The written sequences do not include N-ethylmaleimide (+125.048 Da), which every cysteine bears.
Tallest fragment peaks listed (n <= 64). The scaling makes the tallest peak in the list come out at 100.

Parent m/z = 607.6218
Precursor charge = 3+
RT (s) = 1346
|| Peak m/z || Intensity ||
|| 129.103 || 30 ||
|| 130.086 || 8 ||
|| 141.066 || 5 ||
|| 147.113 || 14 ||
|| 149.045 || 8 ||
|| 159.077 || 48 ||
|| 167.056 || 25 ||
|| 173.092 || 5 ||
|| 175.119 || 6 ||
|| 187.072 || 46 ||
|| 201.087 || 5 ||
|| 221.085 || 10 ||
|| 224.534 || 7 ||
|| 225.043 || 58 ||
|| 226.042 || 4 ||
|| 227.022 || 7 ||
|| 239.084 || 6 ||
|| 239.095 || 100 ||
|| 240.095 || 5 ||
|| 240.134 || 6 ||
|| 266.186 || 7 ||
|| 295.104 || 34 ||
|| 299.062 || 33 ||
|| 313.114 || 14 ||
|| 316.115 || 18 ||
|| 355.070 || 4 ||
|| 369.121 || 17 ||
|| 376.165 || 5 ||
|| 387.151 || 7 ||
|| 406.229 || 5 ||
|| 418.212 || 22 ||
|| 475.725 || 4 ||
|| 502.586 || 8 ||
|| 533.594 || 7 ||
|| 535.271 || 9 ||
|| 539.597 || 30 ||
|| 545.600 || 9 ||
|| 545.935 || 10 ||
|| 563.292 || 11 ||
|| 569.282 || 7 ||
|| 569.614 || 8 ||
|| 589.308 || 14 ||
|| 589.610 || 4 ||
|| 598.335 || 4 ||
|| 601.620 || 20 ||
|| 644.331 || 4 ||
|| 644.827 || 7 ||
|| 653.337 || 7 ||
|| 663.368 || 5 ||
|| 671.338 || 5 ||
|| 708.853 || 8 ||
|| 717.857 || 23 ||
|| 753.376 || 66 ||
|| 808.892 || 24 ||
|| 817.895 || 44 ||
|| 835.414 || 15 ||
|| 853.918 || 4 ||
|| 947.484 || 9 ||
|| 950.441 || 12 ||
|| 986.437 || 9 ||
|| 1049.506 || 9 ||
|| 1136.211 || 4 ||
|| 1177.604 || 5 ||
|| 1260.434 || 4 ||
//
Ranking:
  DAEAEQKVDGDKETSAK (prob. 0.99)
Mods: none | Molecular formula: C73H121N21O33 | Theoretical neutral mass: 1819.8436 Da | Intensity explained: 55% | Bond coverage: 13 of 16 | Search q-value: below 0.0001 | From protein: Smallminded, isoform A (smid, Q9VS62) | Position in protein: 521-537 | Order not shown by the fragments: G10-D11, T14-A16
Assigned peaks:
y1+ +K	147.113
y4+ +TSA	406.229
y5+ +E	535.271
y6+ +K	663.368
y8+ +GD	835.414
y8++	418.212
y9+ +D	950.441
y9++	475.725
y10+ +V	1049.506
y11+ +K	1177.604
y11++	589.308
y12++ +Q	653.337
y13++ +E	717.857
y14++ +A	753.376
y14+++	502.586
y15++ +E	817.895
y15+++	545.600
y16+++ +A	569.282
b2+ +DA	187.072
b3+ +E	316.115
b4+ +A	387.151
b9+	986.437
y1-H2O+	129.103
y1-NH3+	130.086
y12-H2O++	644.331
y12-NH3++	644.827
y13-H2O++	708.853
y15-H2O++	808.892
a2+	159.077
precursor-H2O+++	601.620
int. AE-CO	173.092
int. AE	201.087
y15+++ iso1	545.935
y16+++ iso1	569.614

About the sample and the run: Source organism: Drosophila melanogaster. Recorded for this sample: strain: S2R+; material: cells; genotype: control knockdown (lacZ dsRNA). Enzyme used for proteolysis: trypsin. The measurements used Q Exactive Plus as the mass spectrometer and HCD for fragmentation.